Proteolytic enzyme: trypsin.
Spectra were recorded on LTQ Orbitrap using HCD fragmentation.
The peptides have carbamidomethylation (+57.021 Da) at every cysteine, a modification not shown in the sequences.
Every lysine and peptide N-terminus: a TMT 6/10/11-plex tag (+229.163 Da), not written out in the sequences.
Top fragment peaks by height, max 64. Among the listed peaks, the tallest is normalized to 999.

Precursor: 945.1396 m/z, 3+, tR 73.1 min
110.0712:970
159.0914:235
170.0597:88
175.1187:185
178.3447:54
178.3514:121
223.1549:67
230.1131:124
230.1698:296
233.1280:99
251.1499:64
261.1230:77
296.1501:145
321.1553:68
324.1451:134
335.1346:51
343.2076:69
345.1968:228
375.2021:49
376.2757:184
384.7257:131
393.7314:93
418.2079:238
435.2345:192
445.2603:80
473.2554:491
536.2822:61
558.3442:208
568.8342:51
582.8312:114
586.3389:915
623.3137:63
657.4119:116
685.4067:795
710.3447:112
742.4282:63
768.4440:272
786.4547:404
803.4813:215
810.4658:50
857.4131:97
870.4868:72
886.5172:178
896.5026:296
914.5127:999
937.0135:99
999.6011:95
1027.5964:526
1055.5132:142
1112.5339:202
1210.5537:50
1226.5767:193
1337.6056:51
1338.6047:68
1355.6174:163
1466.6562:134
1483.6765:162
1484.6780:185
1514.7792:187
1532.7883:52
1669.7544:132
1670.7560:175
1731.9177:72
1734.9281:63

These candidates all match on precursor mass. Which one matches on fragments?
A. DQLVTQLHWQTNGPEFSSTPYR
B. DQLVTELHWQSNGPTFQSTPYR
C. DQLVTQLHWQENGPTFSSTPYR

Option C. Tally of matched b and y ions: 17 for A, 9 for B and 20 for C.

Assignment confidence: 99%
Annotated peaks: {"immonium H": 110.07, "immonium W": 159.09, "y1": 175.12, "int LH-CO": 223.15, "int TQ": 230.11, "cleaved tag": 230.17, "int PY-CO": 233.13, "int LH": 251.15, "int PY": 261.12, "int HW-CO": 296.15, "y2-NH3": 321.16, "int HW": 324.15, "b1": 345.20, "y3-NH3": 418.21, "y3": 435.23, "a2": 445.26, "b2": 473.26, "y4": 536.28, "a3": 558.34, "b8^2": 582.83, "b3": 586.34, "y5": 623.31, "a4": 657.41, "b4": 685.41, "y6": 710.34, "b5-H2O": 768.44, "b5": 786.45, "y7": 857.41, "a6": 886.52, "b6-H2O": 896.50, "b6": 914.51, "a7": 999.60, "b7": 1027.60, "y9": 1055.51, "y10": 1112.53, "y11": 1226.58, "y12-H2O": 1337.61, "y12-NH3": 1338.60, "y12": 1355.62, "y13-NH3": 1466.66, "y13": 1483.68, "y13 M+1": 1484.68, "y14": 1669.75, "y14 M+1": 1670.76}